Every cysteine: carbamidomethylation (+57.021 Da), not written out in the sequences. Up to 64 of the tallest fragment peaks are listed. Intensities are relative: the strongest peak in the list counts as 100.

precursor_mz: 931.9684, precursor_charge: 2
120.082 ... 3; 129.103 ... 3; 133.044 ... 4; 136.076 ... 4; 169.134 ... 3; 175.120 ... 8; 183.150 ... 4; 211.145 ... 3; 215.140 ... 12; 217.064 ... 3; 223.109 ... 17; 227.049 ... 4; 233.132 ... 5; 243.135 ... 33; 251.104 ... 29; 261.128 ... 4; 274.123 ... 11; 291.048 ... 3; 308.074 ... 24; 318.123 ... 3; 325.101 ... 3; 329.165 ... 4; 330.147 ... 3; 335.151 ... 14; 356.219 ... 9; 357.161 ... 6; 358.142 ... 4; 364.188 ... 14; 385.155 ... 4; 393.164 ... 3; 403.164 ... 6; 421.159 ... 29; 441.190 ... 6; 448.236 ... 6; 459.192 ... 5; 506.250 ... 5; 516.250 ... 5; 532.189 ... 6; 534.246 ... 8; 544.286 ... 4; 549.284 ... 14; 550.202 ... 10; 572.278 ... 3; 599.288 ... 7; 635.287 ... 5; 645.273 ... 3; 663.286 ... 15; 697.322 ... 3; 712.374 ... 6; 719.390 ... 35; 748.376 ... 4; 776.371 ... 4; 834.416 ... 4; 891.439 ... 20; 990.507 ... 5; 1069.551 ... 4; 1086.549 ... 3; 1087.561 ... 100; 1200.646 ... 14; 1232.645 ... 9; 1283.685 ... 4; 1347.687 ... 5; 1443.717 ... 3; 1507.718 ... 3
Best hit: IEICM(ox)LPVGDGITICR (0.99)
Chemical formula: C78H135N21O25S3
Monoisotopic mass: 1861.9100 Da
Intensity explained: 75%
Cleavages seen: 13 of 15
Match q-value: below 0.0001
Protein: Caffeoyl-CoA O-methyltransferase 1 (CCOAOMT1, O49499)
Protein's organism: Arabidopsis thaliana
Order not shown by the fragments: I1-E2, G11-I12
Explained peaks: 133.044 imm. C(cam), 175.120 y1, 183.150 int LP-CO, 211.145 int LP, 215.140 a2, 233.132 int M(ox)L-CO, 243.135 b2, 261.128 int M(ox)L, 274.123 int IC, 308.074 int CM(ox), 318.123 y2-NH3, 335.151 y2, 356.219 b3, 385.155 int EIC-H2O, 403.164 int EIC, 421.159 int ICM(ox), 448.236 y3, 516.250 b4, 534.246 int ICM(ox)L, 544.286 y10²⁺, 549.284 y4, 550.202 int EICM(ox), 599.288 b5-CH4SO, 645.273 b5-H2O, 663.286 b5, 712.374 b6-CH4SO, 719.390 y6, 748.376 a6, 776.371 b6, 834.416 y7, 891.439 y8, 990.507 y9, 1069.551 y10-H2O, 1087.561 y10, 1200.646 y11, 1283.685 y12-CH4SO, 1347.687 y12, 1443.717 y13-CH4SO, 1507.718 y13

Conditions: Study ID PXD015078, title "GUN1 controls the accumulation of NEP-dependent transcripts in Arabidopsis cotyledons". This sample is of Arabidopsis thaliana origin. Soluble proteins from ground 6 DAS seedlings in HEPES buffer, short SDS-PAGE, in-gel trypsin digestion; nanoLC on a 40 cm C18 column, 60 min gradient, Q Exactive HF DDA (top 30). The sample: strain: Col-0; genotype: wild type; material: seedlings (cotyledons); treatment: lincomycin; time: 6 days after sowing; extract: soluble protein fraction. Protease: trypsin.